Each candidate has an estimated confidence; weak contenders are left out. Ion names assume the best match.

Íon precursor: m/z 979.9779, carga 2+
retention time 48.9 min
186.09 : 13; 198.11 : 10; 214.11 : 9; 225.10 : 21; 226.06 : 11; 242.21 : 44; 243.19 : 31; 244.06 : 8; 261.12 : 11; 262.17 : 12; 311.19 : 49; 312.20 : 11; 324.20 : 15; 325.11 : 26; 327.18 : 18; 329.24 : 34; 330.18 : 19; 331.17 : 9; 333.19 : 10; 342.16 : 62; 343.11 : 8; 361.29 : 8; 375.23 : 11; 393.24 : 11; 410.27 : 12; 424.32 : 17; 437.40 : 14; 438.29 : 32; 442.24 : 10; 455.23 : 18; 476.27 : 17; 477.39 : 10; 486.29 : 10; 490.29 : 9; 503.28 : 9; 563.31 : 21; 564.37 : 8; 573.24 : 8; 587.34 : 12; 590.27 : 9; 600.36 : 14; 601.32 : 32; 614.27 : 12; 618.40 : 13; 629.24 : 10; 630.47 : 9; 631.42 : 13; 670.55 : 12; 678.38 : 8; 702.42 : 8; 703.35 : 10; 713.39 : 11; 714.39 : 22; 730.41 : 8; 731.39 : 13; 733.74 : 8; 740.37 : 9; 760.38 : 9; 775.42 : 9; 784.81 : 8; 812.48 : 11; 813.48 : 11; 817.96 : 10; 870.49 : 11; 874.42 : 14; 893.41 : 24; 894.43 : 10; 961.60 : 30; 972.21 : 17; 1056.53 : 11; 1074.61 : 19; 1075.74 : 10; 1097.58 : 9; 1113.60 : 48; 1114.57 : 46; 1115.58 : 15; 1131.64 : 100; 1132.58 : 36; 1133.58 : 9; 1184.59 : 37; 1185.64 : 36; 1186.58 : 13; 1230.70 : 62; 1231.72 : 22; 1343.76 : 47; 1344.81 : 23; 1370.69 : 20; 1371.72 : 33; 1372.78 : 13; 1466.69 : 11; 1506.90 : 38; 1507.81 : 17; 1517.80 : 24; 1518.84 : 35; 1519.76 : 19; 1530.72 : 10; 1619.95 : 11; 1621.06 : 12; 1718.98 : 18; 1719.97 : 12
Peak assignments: {"361.29": "y3", "476.27": "y4", "563.31": "y5", "678.38": "y6", "893.41": "y8", "1056.53": "y9", "1113.60": "y10", "1184.59": "y11", "1370.69": "y12", "1517.80": "y13", "242.21": "b2", "329.24": "b3", "442.24": "b4", "775.42": "b6", "438.29": "y8-H2O^2", "225.10": "b2-NH3", "311.19": "b3-H2O", "424.32": "b4-H2O", "1466.69": "b13-NH3", "214.11": "a2", "564.37": "y5 iso1", "894.43": "y8 iso1"}
Shortlist:
1) IQSIFWAGYTNDSDTLK	0.99
Mods: none
Elemental formula: C89H131N21O29
Bond coverage: 12 of 16
Protein match: Threonine synthase (Ccel_1450, B8I1X8)
Position in protein: 368-384
Protein's organism: Ruminiclostridium cellulolyticum
Precursor neutral mass: 1957.941 Da
Residues the ladder does not order: I1-Q2, T10-N11, T15-K17

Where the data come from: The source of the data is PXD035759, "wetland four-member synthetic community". Conditions of this sample: organism: Ruminiclostridium cellulolyticum + Desulfovibrio vulgaris + Methanospirillum hungatei + Methanosaeta concilii; strain: H10 + Hildenborough + JF-1 + GP6; material: cells (quad-culture cell pellet); medium: modified VM medium with 10 g/L cellulose. enzyme=trypsin. The instrument was LTQ Orbitrap Elite, and the fragmentation method was HCD. Fragment masses are of low resolution, good to about 0.5 m/z.